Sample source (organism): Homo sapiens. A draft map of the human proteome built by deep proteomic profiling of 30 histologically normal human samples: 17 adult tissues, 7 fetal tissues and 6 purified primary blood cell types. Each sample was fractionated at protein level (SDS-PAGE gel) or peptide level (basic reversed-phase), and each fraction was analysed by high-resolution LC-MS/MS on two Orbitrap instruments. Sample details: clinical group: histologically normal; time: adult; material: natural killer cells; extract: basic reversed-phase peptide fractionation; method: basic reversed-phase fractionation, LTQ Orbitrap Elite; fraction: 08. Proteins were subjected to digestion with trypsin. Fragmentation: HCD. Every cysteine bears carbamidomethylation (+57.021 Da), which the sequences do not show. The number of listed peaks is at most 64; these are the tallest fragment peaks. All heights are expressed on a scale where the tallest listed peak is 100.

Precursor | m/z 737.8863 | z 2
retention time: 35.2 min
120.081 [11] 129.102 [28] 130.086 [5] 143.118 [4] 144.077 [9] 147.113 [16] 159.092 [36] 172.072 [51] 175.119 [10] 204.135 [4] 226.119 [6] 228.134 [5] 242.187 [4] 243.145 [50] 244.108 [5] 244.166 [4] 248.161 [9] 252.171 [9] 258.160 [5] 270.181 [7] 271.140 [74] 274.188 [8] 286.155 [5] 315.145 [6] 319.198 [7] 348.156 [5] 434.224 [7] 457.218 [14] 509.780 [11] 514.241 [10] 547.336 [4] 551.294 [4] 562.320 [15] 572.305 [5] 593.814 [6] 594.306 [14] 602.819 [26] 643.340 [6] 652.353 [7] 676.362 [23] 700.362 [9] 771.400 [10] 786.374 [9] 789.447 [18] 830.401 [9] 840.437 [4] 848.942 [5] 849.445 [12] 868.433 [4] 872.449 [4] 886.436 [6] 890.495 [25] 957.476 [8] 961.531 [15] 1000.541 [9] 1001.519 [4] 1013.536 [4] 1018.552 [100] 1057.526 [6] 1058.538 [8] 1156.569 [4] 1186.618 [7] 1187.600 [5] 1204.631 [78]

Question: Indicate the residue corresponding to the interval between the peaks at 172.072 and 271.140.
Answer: gap=99.068; residue=valine (V); residue mass=99.068

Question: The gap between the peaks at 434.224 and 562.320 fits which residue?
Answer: gap=128.096; residue=lysine (K); residue mass=128.095

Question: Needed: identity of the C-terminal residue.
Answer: Lysine (K).

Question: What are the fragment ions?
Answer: 147.113 -> y1 +K, 248.161 -> y2 +T, 319.198 -> y3 +A, 434.224 -> y4 +D, 562.320 -> y5 +K, 676.362 -> y6 +N, 789.447 -> y7 +L, 890.495 -> y8 +T, 961.531 -> y9 +A, 1018.552 -> y10 +G, 509.780 -> y10^2, 1204.631 -> y11 +W, 602.819 -> y11^2, 652.353 -> y12^2 +V, 172.072 -> b2 +[Carbamyl]-GA, 271.140 -> b3 +V, 457.218 -> b4 +W, 514.241 -> b5 +G, 1156.569 -> b11, 129.102 -> y1-18, 130.086 -> y1-17, 1000.541 -> y10-18, 1001.519 -> y10-17, 1186.618 -> y11-18, 1187.600 -> y11-17, 593.814 -> y11-18^2, 594.306 -> y11-17^2, 144.077 -> a2, 243.145 -> a3, 228.134 -> LN internal, 244.108 -> WG internal, 258.160 -> VW-28 internal, 286.155 -> VW internal, 315.145 -> WGA internal, 159.092 -> Imm-W

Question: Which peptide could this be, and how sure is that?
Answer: [Carbamyl]-GAVWGATLNKDATK (secure, 99%)

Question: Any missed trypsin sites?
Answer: The count is 1, after K10.